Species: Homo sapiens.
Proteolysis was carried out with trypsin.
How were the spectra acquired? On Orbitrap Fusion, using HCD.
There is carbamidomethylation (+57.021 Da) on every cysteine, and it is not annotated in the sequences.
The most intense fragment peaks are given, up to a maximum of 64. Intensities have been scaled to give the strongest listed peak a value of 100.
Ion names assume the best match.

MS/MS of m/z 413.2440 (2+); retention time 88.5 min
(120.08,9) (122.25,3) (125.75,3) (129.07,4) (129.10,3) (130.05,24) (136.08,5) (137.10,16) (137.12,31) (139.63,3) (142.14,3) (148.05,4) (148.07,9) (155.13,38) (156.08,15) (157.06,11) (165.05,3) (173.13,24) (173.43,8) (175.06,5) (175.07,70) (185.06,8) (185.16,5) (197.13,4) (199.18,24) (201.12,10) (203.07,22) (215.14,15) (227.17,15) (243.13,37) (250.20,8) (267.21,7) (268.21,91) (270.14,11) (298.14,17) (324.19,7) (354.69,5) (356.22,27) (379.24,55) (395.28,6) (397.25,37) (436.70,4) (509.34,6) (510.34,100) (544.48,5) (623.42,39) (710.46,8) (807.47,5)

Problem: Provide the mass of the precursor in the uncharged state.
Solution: Evaluating 2 × (m/z − 1.00728) gives 824.473 Da.

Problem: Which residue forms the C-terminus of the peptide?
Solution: K, lysine.

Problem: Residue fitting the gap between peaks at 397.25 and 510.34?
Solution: Gap 113.09: leucine or isoleucine (L/I), residue mass 113.08.

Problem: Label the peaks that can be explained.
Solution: y1-H2O = 137.12 | y1 = 155.13 | int SL-CO = 173.13 | a2 = 175.07 | b2-H2O = 185.06 | int LI-CO = 199.18 | int SL = 201.12 | b2 = 203.07 | int IE-CO = 215.14 | int LI = 227.17 | int IE = 243.13 | y2-H2O = 250.20 | y2 = 268.21 | b3-H2O = 298.14 | int LIE = 356.22 | y3-H2O = 379.24 | y3 = 397.25 | y4 = 510.34 | y5 = 623.42 | y6 = 710.46

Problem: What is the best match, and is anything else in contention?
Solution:
* DSLIELK(+8), probability 99%

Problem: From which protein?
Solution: THO complex subunit 2 (THOC2, Q8NI27), residues 1426 to 1432.

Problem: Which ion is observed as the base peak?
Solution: The ion observed at m/z 510.34 is y4. It represents the last 4 residues (IELK), charge 1+.

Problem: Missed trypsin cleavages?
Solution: None present.

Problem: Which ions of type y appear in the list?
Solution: y1, y2, y3, y4, y5 and y6.